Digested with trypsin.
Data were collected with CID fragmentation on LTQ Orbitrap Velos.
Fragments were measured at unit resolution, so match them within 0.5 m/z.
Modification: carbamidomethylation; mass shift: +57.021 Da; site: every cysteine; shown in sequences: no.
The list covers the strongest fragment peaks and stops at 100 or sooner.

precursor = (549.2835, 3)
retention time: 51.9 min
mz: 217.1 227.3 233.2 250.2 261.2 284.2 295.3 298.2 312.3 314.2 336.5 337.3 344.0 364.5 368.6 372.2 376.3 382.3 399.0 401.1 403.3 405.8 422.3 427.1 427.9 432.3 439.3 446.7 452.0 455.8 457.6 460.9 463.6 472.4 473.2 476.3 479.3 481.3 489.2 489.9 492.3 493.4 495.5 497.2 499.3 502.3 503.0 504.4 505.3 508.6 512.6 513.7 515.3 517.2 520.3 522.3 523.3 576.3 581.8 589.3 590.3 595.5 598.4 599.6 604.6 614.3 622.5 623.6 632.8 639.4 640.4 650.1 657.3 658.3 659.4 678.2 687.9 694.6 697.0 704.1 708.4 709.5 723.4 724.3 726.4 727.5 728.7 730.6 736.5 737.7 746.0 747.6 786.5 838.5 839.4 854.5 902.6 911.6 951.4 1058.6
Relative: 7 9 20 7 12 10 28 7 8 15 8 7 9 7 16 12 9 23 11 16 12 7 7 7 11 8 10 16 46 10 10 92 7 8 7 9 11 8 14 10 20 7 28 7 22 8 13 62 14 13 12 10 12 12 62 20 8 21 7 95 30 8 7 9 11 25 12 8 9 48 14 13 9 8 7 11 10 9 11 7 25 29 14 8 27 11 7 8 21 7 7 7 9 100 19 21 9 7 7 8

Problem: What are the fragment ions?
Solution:
* 492.3 = y4
* 589.3 = y5
* 736.5 = y6
* 460.9 = y8^2
* 504.4 = y9^2
* 632.8 = y12^2
* 697.0 = y13^2
* 382.3 = b4
* 439.3 = b5
* 639.4 = b7
* 726.4 = b8
* 455.8 = b10^2
* 422.3 = b5-NH3
* 708.4 = b8-H2O
* 520.3 = b11-H2O^2
* 493.4 = y4 isotope
* 590.3 = y5 isotope
* 640.4 = b7 isotope
* 727.5 = b8 isotope

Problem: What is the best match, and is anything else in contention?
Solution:
1. GPVQGSISPSM[+15.9949]PGFLR, probability 99%

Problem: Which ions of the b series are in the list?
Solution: b4, b5, b7, b8 and b10.

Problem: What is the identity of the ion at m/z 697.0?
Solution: m/z 697.0, ion y13^2, the last 13 residues (QGSISPSMPGFLR), charge 2+.

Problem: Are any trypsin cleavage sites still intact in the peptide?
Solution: None present.

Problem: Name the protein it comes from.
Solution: Amine oxidase (A0A8D0VJG3), residues 185 to 200; it is shared, with other genes numbering 14.